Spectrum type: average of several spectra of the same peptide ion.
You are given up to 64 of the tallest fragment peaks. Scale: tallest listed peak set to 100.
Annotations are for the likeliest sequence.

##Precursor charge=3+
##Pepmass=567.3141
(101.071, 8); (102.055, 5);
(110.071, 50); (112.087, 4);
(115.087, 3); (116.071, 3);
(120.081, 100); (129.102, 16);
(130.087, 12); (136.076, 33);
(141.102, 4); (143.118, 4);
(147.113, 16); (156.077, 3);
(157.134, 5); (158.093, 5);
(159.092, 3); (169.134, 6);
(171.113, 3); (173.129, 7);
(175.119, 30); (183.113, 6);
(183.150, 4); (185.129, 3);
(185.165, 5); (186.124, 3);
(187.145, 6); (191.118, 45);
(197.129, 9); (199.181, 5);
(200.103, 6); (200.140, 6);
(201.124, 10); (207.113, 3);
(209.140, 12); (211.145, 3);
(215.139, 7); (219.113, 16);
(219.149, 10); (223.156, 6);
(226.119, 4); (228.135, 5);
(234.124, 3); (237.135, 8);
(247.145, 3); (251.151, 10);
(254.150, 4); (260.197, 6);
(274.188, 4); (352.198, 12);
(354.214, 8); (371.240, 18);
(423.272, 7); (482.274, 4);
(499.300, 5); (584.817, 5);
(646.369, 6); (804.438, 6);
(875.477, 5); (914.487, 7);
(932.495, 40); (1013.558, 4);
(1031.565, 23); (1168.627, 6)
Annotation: y1 (175.119) | y2 (274.188) | y3 (371.240) | y3^2+ (186.124) | y4 (499.300) | y5 (646.369) | y7 (804.438) | y8 (875.477) | y9 (932.495) | y10 (1031.565) | y11 (1168.627) | y11^2+ (584.817) | b2 (219.113) | y1-NH3 (158.093) | y3-NH3 (354.214) | y4-NH3 (482.274) | y9-H2O (914.487) | y10-H2O (1013.558) | a2 (191.118) | int PV-CO (169.134) | int VT-CO (173.129) | int VT-H2O (183.113) | int TL-CO (187.145) | int PV (197.129) | int VT (201.124) | int HV-CO (209.140) | int TL (215.139) | int FV-CO (219.149) | int LH-CO (223.156) | int QP (226.119) | int VGA (228.135) | int HV (237.135) | int FV (247.145) | int LH (251.151) | int TLH (352.198) | immonium Q (101.071) | immonium H (110.071) | immonium R-NH3 (112.087) | immonium F (120.081)
Best match: AFVTLHVGAGTFQPVR [99%]
Chemical formula: C79H122N22O20
Intensity explained: 76%
Backbone bonds with an ion: 11 of 15
Taxon: Escherichia coli
Order not shown by the fragments: A1-F2, V3-L5, G10-T11

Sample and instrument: Species: Escherichia coli. Which fragmentation method? HCD.